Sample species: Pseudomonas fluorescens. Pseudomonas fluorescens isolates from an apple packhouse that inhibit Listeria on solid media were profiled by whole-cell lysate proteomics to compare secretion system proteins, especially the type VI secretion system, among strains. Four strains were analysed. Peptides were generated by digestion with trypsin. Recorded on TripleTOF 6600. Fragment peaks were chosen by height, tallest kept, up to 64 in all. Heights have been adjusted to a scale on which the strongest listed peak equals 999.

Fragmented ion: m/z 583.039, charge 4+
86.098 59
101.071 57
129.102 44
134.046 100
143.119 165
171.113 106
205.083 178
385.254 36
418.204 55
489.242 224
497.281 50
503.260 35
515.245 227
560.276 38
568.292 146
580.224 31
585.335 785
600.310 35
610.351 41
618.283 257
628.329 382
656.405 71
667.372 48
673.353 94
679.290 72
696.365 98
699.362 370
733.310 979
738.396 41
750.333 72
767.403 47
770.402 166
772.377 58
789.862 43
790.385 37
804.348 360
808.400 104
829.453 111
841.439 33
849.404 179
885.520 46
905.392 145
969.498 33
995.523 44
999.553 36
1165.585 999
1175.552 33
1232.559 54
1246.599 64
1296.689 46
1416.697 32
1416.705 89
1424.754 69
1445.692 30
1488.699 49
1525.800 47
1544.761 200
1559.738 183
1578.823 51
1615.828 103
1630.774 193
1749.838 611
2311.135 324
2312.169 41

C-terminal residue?
Arginine, i.e. R.

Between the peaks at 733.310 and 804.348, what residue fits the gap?
That is a gap of 71.038, so it matches alanine (A) (residue mass 71.037).

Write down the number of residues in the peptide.
A total of 22 residues.

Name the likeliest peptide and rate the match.
KADEALAAAQKAQQTADEANER, high, 99%

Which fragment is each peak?
L/I immonium at 86.098; Q immonium at 101.071; y3+ at 418.204; y4+ at 489.242; b5+ at 515.245; y5+ at 618.283; b6+ at 628.329; b7+ at 699.362; y6+ at 733.310; b8+ at 770.402; y7+ at 804.348; b9+ at 841.439; y8+ at 905.392; b10+ at 969.498; y11+ at 1232.559; b13+ at 1296.689; b14+ at 1424.754; y13+ at 1488.699; b15+ at 1525.800; y14+ at 1559.738; b16-H2O+ at 1578.823; y15+ at 1630.774